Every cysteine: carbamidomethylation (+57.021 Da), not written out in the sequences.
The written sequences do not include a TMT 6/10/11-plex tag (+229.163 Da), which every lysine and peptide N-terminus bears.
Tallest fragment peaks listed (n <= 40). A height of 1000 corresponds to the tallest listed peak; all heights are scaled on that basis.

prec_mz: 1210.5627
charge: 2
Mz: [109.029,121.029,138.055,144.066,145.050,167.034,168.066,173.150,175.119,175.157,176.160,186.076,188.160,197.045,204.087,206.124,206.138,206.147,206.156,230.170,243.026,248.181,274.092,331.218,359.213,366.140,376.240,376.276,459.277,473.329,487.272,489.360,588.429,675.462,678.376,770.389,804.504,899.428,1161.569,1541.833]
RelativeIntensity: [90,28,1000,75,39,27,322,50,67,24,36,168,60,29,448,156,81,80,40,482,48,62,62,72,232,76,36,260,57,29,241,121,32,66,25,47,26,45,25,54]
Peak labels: y1 (376.28), y2 (489.36), y3 (588.43), y4 (675.46), y5 (804.50), b1 (359.21), b2 (487.27), b5 (770.39), b6 (899.43), a1 (331.22), a2 (459.28), precursor-H3PO4++ (1161.57), intact tag (230.17)
Suggested sequence: EQPGEEYS[+79.9663]EEEESVLK - more likely than not or EQPGEEY[+79.9663]SEEEESVLK - less likely
From protein: Serine/threonine-protein kinase Nek1 (NEK1, Q96PY6)
Protein's organism: Homo sapiens
Neutral mass: 2419.111 Da

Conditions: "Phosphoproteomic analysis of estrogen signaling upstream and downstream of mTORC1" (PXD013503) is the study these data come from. Sample: Homo sapiens. The instrument in this experiment was Q Exactive.